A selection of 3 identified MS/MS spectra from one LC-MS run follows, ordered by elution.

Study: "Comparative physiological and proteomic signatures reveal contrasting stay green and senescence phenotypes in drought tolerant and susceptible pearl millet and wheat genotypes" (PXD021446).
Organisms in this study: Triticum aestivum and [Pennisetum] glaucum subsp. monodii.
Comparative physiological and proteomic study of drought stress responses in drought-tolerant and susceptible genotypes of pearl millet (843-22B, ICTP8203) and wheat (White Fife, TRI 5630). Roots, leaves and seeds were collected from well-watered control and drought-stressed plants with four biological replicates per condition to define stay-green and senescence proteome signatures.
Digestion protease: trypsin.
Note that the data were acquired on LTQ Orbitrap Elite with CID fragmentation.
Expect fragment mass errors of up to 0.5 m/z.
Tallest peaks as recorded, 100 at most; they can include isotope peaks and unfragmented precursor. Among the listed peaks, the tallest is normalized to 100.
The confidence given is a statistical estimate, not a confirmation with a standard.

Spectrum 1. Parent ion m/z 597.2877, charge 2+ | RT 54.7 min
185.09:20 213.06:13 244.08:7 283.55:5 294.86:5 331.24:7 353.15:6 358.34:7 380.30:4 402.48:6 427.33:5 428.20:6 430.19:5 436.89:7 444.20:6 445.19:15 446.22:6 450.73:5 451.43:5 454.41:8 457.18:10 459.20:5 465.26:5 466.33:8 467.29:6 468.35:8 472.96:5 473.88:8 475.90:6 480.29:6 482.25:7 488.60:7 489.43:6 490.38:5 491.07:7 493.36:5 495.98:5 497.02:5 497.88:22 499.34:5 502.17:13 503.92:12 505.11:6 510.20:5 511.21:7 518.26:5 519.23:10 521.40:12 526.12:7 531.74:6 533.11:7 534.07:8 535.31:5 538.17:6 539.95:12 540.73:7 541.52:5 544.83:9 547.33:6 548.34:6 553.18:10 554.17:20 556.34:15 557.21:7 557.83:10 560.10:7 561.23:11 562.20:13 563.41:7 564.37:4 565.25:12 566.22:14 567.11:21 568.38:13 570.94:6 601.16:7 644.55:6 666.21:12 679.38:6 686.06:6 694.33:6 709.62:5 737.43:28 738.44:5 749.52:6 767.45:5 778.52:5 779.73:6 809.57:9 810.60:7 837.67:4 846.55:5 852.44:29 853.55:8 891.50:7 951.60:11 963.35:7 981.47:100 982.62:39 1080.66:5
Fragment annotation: 244.08 is y_2 +PK, 358.34 is y_3 +N, 445.19 is y_4 +S, 737.43 is y_6 +YE, 852.44 is y_7 +D, 981.47 is y_8 +E, 213.06 is b_2 +LV, 457.18 is b_4 +ED, 428.20 is y_4-NH3, 556.34 is y_5-H2O, 963.35 is y_8-H2O, 185.09 is a_2, 446.22 is y_4 13C, 738.44 is y_6 13C, 853.55 is y_7 13C, 982.62 is y_8 13C
Hits: {"LVEDYESNPK": "secure"}
Elemental formula: C52H80N12O20
Precursor error: -0.3 ppm
Precursor neutral mass: 1192.561 Da

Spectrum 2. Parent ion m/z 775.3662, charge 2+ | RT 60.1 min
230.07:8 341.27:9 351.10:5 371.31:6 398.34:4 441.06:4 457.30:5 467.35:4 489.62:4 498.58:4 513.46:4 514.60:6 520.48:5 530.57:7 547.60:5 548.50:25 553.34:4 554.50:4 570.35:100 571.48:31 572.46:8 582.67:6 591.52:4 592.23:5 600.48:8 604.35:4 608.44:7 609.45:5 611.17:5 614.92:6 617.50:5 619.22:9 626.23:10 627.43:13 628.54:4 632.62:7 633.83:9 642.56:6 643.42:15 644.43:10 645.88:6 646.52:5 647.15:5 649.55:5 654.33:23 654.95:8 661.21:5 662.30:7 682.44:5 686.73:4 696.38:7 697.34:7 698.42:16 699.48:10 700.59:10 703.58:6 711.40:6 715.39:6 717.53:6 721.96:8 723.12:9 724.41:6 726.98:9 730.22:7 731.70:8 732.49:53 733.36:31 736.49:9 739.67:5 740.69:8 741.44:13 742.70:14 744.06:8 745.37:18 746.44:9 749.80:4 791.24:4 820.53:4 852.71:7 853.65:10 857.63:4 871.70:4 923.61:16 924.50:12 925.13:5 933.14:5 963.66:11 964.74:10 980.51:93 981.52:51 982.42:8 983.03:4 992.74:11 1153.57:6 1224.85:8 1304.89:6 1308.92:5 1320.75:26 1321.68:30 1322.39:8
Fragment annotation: 570.35 is y_6, 698.42 is y_7 +Q, 923.61 is y_9 +PQ, 398.34 is b_4, 513.46 is b_5 +D, 627.43 is b_6 +N, 724.41 is b_7 +P, 980.51 is b_9 +QQ, 1320.75 is b_13, 341.27 is y_4-NH3, 553.34 is y_6-NH3, 571.48 is y_6 13C, 628.54 is b_6 13C, 924.50 is y_9 13C, 981.52 is b_9 13C
Hits: {"QVVADNPQQPDGAPN": "secure"}
Elemental formula: C64H100N20O25
Precursor error: +0.6 ppm
Precursor neutral mass: 1548.718 Da

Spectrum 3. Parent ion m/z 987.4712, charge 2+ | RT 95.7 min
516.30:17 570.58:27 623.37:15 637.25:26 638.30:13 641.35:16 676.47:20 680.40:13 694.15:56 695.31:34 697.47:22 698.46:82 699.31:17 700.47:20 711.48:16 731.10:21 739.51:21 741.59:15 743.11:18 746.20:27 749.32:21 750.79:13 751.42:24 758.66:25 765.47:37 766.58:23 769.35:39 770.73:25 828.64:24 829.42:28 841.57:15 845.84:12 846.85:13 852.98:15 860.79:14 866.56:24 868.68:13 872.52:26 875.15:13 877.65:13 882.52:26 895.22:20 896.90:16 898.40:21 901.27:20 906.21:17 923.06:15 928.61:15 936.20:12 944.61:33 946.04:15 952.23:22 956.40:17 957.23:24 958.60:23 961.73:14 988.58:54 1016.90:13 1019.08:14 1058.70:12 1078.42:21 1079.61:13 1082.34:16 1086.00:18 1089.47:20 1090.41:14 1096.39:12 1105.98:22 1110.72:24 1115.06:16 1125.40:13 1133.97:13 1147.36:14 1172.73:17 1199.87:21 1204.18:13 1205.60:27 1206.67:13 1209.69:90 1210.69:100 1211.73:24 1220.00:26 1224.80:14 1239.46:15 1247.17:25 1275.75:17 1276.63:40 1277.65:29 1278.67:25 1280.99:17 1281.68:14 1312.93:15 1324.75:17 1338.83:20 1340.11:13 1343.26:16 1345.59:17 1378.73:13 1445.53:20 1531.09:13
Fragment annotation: 641.35 is y_5, 698.46 is y_6 +G, 769.35 is y_7 +A, 882.52 is y_8 +L, 1209.69 is y_11 +PTE, 637.25 is b_5, 694.15 is b_6 +G, 765.47 is b_7 +A, 1205.60 is b_11, 1276.63 is b_12 +A, 623.37 is y_5-H2O, 680.40 is y_6-H2O, 638.30 is b_5 13C, 699.31 is y_6 13C, 766.58 is b_7 13C, 1206.67 is b_11 13C, 1277.65 is b_12 13C
Hits: {"(+42.01)-MNADYGAPTELAGPLQQR": "secure"}
Elemental formula: C84H132N24O29S
Precursor error: -1.7 ppm
Precursor neutral mass: 1972.928 Da